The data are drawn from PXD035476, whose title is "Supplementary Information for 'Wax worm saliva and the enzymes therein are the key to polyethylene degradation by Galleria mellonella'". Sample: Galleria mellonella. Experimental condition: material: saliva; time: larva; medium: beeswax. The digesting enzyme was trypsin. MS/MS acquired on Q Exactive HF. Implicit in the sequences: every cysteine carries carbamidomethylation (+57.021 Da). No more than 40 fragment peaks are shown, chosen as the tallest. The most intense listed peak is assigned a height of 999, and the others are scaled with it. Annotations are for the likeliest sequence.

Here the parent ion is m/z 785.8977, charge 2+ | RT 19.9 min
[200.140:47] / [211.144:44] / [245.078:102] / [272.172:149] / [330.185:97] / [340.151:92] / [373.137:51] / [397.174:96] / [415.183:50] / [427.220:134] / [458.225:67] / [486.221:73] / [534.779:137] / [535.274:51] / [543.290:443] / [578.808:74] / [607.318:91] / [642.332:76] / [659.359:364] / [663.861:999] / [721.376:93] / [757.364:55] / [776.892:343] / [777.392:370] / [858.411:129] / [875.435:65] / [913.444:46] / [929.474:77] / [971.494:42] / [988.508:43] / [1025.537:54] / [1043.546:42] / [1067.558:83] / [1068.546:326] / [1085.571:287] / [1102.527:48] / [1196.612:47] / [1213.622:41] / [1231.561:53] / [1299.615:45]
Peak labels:
mz,ion
211.144,PL internal
245.078,b2
272.172,y2
340.151,b3-H2O
397.174,b4-H2O
415.183,b4
427.220,PLTD internal
458.225,a5
486.221,b5
534.779,y10-NH3 2+
543.290,y10 2+
578.808,y11 2+
607.318,y12 2+
642.332,y6-NH3
659.359,y6
663.861,y13 2+
721.376,y14 2+
757.364,y7-NH3
776.892,p-H2O 2+
777.392,p-H2O 2+ 13C
858.411,y8-NH3
875.435,y8
971.494,y9-NH3
1067.558,y10-H2O
1068.546,y10-NH3
1085.571,y10
1196.612,y12-NH3
1213.622,y12
1299.615,b13
Possible sequences:
- EDLGAPLTDSSGRPR [99%]
Error: +3.9 ppm
Matched intensity: 89%
Backbone bonds with an ion: 8 of 14
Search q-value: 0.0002
Stretches of unproven order: P6-L7, T8-D9, S10-R13, P14-R15